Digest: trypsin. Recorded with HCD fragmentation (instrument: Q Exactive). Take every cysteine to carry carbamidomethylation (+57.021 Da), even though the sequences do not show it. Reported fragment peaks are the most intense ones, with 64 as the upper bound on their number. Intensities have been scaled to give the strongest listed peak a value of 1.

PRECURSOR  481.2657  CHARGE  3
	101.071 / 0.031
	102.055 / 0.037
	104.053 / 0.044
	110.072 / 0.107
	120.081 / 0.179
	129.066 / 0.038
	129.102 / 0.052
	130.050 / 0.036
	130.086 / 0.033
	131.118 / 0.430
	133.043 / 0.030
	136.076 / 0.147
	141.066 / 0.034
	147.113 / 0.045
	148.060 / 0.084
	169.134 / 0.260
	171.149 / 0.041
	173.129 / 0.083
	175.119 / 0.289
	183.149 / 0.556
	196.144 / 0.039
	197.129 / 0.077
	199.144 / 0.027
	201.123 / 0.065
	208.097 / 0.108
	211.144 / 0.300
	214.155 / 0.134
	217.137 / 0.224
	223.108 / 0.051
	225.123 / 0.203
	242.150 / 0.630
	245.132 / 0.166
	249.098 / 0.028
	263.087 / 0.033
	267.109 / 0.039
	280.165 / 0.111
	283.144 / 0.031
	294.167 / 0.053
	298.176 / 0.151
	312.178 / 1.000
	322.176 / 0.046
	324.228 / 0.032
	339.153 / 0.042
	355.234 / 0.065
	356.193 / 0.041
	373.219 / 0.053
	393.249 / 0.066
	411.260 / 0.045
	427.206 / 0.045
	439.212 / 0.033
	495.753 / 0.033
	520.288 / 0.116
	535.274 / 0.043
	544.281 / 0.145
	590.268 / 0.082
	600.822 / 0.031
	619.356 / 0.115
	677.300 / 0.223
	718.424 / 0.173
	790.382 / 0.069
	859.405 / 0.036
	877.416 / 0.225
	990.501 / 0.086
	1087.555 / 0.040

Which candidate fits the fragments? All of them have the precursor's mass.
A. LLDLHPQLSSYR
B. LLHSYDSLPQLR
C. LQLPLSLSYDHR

The answer is C. Ion types: b and y; matched: 1 for A, 1 for B and 16 for C.

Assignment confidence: 99%
Matched peaks:
312.178 → y2
242.150 → b2
183.149 → LP-CO internal
211.144 → LP internal
175.119 → y1
877.416 → y7
677.300 → y5
225.123 → b2-NH3
298.176 → PLS internal
136.076 → Y immonium
544.281 → y9++
214.155 → a2
280.165 → PLS-H2O internal
110.072 → H immonium
990.501 → y8
173.129 → LS-CO internal
590.268 → y4
790.382 → y6
201.123 → LS internal
355.234 → b3
294.167 → y2-H2O
411.260 → LPLS internal
427.206 → y3
535.274 → y9-H2O++
339.153 → y5++
1087.555 → y9
859.405 → y7-H2O
495.753 → y8++
439.212 → y7++
324.228 → LPL internal
600.822 → y10++
101.071 → Q immonium